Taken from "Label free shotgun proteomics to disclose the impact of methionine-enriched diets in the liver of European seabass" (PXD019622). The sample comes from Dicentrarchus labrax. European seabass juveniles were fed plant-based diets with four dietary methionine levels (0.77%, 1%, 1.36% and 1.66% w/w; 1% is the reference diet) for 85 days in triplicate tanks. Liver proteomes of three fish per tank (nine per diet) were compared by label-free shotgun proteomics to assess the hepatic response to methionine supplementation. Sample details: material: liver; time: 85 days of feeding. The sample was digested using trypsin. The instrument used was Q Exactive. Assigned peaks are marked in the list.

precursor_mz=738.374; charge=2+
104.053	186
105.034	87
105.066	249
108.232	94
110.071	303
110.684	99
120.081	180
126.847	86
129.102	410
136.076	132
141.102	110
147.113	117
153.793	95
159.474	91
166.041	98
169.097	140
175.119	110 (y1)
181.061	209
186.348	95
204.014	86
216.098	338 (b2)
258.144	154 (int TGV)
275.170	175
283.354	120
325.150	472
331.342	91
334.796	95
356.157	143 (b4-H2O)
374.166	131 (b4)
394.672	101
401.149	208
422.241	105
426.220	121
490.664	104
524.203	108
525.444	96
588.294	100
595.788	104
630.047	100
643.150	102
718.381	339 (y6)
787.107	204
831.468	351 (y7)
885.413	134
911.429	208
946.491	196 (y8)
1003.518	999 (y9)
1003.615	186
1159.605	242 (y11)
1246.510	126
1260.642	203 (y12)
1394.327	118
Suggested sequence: SQTGVGDLSTQNIR (99%)
Calculated mass: 1474.7376 Da
Explained intensity: 35%
Cleavages seen: 8 of 13
Species: Dicentrarchus labrax